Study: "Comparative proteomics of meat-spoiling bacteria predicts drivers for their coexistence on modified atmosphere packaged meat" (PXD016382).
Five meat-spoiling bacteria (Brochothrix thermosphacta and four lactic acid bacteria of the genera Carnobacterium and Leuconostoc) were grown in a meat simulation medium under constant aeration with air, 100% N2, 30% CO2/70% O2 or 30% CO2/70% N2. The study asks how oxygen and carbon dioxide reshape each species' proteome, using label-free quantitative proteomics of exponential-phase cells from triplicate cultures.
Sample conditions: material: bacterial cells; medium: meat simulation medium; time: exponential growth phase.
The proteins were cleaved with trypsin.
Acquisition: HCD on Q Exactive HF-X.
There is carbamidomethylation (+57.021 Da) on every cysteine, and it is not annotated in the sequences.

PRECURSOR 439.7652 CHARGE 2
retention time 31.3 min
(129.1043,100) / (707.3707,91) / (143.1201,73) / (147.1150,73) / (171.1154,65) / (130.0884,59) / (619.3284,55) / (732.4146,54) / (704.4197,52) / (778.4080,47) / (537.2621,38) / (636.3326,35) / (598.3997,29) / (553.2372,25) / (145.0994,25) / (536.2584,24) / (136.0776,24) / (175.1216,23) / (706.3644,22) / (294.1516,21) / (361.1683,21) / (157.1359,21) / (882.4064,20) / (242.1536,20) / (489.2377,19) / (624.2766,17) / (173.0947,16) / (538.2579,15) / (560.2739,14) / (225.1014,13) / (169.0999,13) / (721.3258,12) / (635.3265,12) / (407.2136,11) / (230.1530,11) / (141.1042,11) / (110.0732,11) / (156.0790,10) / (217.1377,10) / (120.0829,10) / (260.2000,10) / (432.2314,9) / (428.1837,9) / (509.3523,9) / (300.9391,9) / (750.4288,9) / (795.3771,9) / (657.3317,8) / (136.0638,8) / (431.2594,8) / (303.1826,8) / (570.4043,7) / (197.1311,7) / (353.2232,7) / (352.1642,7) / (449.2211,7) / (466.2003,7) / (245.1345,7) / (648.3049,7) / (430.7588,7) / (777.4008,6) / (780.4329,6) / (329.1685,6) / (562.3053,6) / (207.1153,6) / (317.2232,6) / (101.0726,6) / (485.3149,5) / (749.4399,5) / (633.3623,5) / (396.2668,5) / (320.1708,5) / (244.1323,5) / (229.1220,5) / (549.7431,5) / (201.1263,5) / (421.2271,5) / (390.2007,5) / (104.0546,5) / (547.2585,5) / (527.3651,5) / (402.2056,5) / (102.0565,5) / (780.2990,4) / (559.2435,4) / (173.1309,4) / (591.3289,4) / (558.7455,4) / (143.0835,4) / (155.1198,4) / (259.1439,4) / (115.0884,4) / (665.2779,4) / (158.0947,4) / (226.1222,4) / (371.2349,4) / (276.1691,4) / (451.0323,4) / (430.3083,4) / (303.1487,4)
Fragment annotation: 147.12 [y1 +K], 260.20 [y2 +L], 317.22 [y3 +G], 430.31 [y4 +L], 449.22 [b3 +YRE], 562.31 [b4 +L], 619.33 [b5 +G], 732.41 [b6 +L], 129.10 [y1-H2O], 130.09 [y1-NH3], 303.15 [b2-NH3], 421.23 [a3], 591.33 [a5], 704.42 [a6], 430.76 [parent-H2O(2+)], 102.06 [immonium E], 136.08 [immonium Y]
Candidates:
  YRELGLK: confident, 98%
Mods: none
Precursor error: +15.6 ppm
Bonds covered: 4 of 6
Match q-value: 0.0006
Observed mass: 877.516 Da
Residues the ladder does not order: Y1-E3